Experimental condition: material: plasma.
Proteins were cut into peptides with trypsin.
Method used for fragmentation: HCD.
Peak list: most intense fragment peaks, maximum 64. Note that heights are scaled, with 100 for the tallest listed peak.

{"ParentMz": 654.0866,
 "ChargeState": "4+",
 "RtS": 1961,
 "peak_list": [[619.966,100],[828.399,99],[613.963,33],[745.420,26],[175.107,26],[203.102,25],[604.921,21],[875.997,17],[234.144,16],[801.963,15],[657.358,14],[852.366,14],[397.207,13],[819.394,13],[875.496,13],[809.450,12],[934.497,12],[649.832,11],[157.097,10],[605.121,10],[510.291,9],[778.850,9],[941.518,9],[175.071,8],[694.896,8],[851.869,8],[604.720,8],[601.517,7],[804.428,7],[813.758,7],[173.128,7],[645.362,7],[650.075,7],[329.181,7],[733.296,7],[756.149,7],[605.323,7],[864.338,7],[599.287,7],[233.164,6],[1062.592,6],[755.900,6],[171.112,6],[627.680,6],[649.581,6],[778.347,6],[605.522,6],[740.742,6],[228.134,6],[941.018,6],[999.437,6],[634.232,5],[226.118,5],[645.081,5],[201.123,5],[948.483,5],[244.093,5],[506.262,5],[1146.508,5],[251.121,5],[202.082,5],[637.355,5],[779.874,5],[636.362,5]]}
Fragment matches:
  934.497 y8
  1062.592 y9 +K
  645.362 y11^2+ +QV
  694.896 y12^2+ +V
  745.420 y13^2+ +T
  801.963 y14^2+ +L
  875.496 y15^2+ +F
  941.018 y16^2+ +M
  627.680 y16^3+
  813.758 y21^3+
  175.071 b2 +SS
  634.232 b6
  733.296 b7 +V
  864.338 b8 +M
  636.362 y11-H2O^2+
  244.093 b3-H2O
  649.581 precursor-H2O^4+
  649.832 precursor-NH3^4+
  329.181 internal TVQ
  875.997 y15^2+ isotope
  941.518 y16^2+ isotope
Best candidate: SSSNEEVMFLTVQVKGPTQEFKK
Reliability: probable
Mods: none; Formula: C115H185N29O38S; Calculated monoisotopic mass: 2612.3156 Da; Bonds covered: 10 of 22; Neutral mass: 2612.317 Da